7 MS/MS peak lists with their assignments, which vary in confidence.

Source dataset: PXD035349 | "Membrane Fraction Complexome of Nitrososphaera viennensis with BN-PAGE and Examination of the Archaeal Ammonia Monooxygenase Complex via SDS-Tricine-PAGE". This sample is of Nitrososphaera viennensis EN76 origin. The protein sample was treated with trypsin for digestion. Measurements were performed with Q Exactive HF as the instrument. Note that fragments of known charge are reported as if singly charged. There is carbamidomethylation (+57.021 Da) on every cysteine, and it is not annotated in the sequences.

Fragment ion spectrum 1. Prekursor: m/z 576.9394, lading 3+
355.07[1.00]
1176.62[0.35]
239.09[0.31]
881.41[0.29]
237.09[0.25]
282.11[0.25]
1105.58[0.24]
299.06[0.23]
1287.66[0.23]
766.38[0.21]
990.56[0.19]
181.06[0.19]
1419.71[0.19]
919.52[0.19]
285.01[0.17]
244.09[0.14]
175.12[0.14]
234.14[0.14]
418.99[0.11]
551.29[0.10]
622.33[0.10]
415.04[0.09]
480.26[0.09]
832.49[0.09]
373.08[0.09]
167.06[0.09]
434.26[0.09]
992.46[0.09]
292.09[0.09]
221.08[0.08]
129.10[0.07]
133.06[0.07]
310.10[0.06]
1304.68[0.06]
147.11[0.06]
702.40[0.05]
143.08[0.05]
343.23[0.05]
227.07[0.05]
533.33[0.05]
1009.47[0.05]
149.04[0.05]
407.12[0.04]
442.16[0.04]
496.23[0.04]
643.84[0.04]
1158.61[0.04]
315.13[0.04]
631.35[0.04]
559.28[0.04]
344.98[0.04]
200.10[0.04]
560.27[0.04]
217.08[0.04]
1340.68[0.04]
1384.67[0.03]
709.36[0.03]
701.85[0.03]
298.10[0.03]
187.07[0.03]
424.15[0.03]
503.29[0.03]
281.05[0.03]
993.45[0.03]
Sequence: no reliable match
Observed mass: 1727.796 Da

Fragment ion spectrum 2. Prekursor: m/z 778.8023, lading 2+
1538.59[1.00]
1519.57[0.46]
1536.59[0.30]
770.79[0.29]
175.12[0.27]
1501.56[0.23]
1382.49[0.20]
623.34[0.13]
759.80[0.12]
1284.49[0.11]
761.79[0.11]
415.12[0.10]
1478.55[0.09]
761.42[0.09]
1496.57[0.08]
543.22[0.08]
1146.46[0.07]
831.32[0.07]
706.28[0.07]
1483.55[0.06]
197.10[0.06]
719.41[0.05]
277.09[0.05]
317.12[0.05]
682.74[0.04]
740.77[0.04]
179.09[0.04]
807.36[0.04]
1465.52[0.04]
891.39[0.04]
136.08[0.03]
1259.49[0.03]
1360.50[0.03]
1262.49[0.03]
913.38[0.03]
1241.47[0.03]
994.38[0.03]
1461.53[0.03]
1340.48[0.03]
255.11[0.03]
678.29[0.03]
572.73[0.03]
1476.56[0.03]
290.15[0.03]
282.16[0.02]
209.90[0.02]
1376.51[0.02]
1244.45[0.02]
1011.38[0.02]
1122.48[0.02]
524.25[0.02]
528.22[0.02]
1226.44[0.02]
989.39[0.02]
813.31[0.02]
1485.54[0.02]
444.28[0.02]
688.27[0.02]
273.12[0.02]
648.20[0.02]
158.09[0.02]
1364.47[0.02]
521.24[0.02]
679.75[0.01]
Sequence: no confident match
Observed mass: 1555.590 Da

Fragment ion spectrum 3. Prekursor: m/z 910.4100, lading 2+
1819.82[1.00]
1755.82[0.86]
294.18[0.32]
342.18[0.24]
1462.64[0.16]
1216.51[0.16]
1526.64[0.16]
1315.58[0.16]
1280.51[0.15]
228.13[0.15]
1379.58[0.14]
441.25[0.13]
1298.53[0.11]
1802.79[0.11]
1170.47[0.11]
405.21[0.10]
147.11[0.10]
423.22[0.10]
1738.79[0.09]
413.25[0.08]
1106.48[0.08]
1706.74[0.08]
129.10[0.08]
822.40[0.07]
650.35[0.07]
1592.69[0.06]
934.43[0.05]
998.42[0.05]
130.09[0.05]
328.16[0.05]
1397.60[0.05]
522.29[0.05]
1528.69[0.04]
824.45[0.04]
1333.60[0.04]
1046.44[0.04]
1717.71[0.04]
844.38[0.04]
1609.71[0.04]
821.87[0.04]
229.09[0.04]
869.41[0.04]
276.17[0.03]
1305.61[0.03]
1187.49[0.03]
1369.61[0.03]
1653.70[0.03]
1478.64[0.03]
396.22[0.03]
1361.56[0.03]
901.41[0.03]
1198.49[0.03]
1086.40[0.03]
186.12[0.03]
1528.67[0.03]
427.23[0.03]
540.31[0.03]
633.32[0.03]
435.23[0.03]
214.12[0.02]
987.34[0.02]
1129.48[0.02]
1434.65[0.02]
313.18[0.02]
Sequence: not identified
Observed mass: 1818.805 Da

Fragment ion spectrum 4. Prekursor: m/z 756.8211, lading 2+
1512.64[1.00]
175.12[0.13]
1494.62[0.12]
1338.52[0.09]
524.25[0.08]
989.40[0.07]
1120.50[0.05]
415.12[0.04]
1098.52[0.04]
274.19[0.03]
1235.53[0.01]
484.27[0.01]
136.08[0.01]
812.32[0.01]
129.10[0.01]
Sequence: unknown
Observed mass: 1511.628 Da

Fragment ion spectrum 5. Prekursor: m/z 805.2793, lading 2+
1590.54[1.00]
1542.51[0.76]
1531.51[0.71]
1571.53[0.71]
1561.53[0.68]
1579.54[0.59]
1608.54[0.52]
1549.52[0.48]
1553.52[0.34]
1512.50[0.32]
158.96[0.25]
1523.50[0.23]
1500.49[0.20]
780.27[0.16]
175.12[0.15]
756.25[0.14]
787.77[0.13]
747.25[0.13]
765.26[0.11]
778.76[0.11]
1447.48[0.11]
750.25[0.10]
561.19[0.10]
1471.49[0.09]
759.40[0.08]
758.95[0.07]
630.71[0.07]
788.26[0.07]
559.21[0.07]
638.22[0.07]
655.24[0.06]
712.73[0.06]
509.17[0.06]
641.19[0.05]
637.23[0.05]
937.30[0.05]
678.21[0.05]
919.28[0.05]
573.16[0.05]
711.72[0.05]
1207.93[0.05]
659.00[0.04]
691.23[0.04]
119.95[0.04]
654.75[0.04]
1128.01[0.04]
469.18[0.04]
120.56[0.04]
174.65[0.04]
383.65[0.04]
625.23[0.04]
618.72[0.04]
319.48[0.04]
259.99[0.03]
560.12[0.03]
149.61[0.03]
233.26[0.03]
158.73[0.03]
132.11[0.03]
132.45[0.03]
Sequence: no confident match
Observed mass: 1608.544 Da

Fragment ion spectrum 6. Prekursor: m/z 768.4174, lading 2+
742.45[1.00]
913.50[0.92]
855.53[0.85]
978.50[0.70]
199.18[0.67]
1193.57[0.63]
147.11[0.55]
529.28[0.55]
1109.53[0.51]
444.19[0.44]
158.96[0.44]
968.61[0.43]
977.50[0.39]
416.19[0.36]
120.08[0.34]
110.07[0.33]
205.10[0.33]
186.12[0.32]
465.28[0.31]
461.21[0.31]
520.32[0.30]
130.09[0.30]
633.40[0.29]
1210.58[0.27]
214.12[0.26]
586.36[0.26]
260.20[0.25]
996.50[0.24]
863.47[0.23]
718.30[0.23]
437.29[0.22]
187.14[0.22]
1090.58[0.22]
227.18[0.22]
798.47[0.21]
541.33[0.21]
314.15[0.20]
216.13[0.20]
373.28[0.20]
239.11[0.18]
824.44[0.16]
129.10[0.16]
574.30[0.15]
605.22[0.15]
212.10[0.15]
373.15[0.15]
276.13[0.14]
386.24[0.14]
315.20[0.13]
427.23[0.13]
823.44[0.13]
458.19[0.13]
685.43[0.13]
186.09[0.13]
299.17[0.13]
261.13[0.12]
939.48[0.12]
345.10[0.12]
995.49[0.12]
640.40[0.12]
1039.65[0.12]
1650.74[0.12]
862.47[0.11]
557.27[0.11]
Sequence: no peptide assigned
Observed mass: 1534.820 Da

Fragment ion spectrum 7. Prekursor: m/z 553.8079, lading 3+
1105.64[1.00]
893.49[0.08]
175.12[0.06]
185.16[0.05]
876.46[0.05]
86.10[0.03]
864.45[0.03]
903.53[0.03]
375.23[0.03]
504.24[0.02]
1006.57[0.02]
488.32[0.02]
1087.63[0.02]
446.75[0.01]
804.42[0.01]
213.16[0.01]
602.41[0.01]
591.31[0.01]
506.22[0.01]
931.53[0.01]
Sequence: not identified
Observed mass: 1658.402 Da